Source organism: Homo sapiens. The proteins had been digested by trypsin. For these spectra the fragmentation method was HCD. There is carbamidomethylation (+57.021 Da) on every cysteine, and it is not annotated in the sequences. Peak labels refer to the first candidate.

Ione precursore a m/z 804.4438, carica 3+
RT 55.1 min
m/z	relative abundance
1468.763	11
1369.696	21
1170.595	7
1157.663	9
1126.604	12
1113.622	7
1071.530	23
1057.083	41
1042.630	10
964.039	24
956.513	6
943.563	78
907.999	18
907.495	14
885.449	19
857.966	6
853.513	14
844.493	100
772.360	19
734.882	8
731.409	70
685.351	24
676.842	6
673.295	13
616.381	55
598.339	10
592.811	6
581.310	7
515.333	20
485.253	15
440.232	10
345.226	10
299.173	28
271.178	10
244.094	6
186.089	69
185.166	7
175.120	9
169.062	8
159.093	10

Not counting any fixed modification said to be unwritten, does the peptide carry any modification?
No, there is none to report.

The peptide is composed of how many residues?
It has 22 residues.

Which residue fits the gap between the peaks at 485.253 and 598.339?
Gap of 113.086 observed, consistent with residue mass 113.084 for leucine or isoleucine (L/I).

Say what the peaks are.
175.12 = y1 | 345.23 = y3 | 515.33 = y5 | 616.38 = y6 | 731.41 = y7 | 844.49 = y8 | 943.56 = y9 | 1042.63 = y10 | 1157.66 = y11 | 857.97 = y16^2+ | 907.50 = y17^2+ | 964.04 = y18^2+ | 1057.08 = y19^2+ | 1113.62 = y20^2+ | 186.09 = b2 | 299.17 = b3 | 485.25 = b4 | 598.34 = b5 | 853.51 = b7 | 1126.60 = b10 | 1369.70 = b12 | 685.35 = b12^2+ | 1468.76 = b13 | 734.88 = b13^2+ | 169.06 = b2-17 | 581.31 = b5-17 | 676.84 = b12-17^2+ | 271.18 = a3 | 244.09 = internal-QD | 159.09 = immonium W | 908.00 = y17^2+ M+1

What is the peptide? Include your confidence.
1. ANIWLVRGSEQDVVIDTGLGLR - 0.99

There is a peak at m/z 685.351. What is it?
The peak at m/z 685.351 is the ion b12^2+, which here means the first 12 residues (ANIWLVRGSEQD), charge 2+.

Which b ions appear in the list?
b2, b3, b4, b5, b7, b10, b12 and b13.